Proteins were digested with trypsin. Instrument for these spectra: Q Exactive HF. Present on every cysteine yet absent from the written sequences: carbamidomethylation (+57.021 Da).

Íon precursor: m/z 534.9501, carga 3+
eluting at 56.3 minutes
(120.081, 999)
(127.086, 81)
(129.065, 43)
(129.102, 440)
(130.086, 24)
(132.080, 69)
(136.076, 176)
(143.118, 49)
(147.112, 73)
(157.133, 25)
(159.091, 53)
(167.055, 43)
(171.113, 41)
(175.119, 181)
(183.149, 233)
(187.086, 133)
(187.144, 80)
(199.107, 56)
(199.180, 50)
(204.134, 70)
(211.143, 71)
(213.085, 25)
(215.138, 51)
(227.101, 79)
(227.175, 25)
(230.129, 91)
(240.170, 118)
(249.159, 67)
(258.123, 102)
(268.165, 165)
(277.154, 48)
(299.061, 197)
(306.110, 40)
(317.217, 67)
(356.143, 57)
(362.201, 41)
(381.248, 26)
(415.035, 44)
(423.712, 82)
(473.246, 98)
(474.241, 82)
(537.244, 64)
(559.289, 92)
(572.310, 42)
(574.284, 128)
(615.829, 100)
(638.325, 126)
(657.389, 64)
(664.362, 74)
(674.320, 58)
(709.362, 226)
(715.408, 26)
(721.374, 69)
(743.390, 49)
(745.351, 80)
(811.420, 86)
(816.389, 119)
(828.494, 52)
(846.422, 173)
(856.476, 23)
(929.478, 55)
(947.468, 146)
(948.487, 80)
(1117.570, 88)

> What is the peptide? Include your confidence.
GAFPLGLTHASNYVR
Est. probability: 99%
Not ruled out: none close

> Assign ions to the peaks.
175.119 y1+; 638.325 y5+; 709.362 y6+; 846.422 y7+; 423.712 y7++; 947.468 y8+; 474.241 y8++; 1117.570 y10+; 559.289 y10++; 615.829 y11++; 664.362 y12++; 129.065 b2+; 258.123 b3-H2O+; 143.118 internal LG-CO; 171.113 internal LG; 183.149 internal PL-CO; 187.144 internal LT-CO; 211.143 internal PL; 215.138 internal LT; 268.165 internal PLG; 381.248 internal PLGL; 120.081 imm(F); 136.076 imm(Y)

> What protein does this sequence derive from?
Ubiquinone biosynthesis monooxygenase COQ6, mitochondrial (DPMN_095415, A0A9D4L7U5), residues 345 to 359.

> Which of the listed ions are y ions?
y1, y5, y6, y7, y8, y10, y11 and y12.

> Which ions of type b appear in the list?
b2.

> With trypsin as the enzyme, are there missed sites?
Missed cleavages: none.